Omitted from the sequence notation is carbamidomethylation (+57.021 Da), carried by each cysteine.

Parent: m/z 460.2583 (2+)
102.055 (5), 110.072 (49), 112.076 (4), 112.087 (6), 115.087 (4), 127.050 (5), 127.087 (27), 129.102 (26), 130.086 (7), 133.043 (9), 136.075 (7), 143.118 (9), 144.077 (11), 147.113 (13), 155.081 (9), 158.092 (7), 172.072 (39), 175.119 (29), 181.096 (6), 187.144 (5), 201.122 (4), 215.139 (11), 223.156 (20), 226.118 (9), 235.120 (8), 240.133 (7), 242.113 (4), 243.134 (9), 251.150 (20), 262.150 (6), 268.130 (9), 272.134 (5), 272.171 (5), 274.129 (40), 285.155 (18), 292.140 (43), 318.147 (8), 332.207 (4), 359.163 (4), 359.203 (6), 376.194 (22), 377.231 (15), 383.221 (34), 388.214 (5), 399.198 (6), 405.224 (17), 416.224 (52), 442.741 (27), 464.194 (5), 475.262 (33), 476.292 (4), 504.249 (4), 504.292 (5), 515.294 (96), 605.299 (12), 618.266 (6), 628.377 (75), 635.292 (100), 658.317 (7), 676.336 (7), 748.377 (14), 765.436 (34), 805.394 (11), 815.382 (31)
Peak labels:
- H immonium, 110.072
- R-NH3 immonium, 112.087
- a2, 127.087
- b2, 155.081
- y1-NH3, 158.092
- y1, 175.119
- int HL-CO, 223.156
- int PH, 235.120
- int GPS, 242.113
- int HL, 251.150
- y2, 262.150
- b3-H2O, 274.129
- b3, 292.140
- y3, 359.203
- a4, 377.231
- y7++, 383.221
- y4-NH3, 399.198
- b4, 405.224
- y4, 416.224
- b5, 504.292
- y5, 515.294
- y6, 628.377
- y7, 765.436
ID: GPHLVGPSR
Conf.: almost certain
Close rivals: none in contention
Calculated monoisotopic mass: 918.5035 Da
Mass error: -1.6 ppm
Bonds covered: 7 of 8
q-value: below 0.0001
Protein match: Ryanodine receptor 1 (Ryr1, E9PZQ0)
Position in protein: 837-845
Taxon: Mus musculus
Precursor neutral mass: 918.502 Da
Residues whose order the peaks leave open: G1-P2

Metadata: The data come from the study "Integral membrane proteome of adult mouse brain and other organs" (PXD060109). Organism: Mus musculus. The sample: genotype: wild type; material: skeletal muscle; extract: integral membrane fraction (carbonate-extracted); time: adult. Digestion protease: trypsin.